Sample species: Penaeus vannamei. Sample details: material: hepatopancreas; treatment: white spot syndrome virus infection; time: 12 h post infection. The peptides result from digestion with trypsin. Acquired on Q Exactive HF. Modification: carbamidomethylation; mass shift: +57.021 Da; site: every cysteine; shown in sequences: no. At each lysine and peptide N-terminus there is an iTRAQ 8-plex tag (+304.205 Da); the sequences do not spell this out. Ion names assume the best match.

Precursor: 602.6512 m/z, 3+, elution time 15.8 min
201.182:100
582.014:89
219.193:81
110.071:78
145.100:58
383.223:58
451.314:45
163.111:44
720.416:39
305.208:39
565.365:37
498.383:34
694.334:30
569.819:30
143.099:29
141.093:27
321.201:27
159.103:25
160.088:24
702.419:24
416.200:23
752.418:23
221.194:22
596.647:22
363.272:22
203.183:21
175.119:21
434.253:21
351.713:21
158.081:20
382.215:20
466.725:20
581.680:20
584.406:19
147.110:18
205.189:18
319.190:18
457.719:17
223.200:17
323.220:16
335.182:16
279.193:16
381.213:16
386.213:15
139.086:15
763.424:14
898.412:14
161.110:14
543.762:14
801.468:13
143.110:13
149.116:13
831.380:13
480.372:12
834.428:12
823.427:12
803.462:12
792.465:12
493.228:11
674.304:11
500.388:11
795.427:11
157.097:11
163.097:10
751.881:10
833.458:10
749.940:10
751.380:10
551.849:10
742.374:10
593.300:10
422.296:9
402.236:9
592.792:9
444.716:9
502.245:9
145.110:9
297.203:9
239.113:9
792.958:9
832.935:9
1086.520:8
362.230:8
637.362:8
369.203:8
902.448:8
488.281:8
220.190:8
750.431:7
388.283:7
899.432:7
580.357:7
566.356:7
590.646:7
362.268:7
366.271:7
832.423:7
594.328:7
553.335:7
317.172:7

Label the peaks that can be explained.
451.314 = y1+; 565.365 = y2+; 702.419 = y3+; 351.713 = y3++; 803.462 = y4+; 402.236 = y4++; 488.281 = y6++; 434.253 = b1+; 694.334 = b3+; 416.200 = b4++; 466.725 = b5++; 502.245 = b6++; 457.719 = b5-H2O++; 1086.520 = b7-H2O+; 543.762 = b7-H2O++; 596.647 = p-H2O+++; 110.071 = H immonium

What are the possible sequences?
  EMEHTATHNK | 0.99

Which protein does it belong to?
Uncharacterized protein (C7M84_011104, A0A3R7SQ93), residues 76 to 85.

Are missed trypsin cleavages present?
No.